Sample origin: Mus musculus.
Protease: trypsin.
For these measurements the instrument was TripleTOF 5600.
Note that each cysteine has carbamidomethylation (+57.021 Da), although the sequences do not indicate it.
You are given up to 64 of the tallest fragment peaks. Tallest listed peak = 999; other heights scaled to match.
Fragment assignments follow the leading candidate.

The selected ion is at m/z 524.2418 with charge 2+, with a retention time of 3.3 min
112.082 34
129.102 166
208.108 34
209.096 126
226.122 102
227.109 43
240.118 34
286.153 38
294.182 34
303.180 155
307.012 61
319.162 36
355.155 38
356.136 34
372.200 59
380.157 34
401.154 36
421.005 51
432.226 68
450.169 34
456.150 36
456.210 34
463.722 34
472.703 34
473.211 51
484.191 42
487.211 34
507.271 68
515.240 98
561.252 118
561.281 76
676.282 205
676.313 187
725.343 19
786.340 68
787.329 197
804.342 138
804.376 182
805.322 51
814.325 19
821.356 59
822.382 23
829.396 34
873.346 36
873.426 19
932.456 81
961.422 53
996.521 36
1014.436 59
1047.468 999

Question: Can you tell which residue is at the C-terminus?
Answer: R (arginine).

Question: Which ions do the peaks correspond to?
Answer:
303.180 → y2 +QR
432.226 → y3 +E
561.252 → y4 +E
676.282 → y5 +D
804.342 → y6 +Q
932.456 → y7 +K
487.211 → b4
873.346 → b7 +EEQ
286.153 → y2-NH3
786.340 → y6-H2O
787.329 → y6-NH3
226.122 → b2-H2O
355.155 → b3-NH3
515.240 → parent-H2O²⁺
1047.468 → parent

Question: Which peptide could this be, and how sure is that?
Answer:
#1 DKQDEEQR | 0.99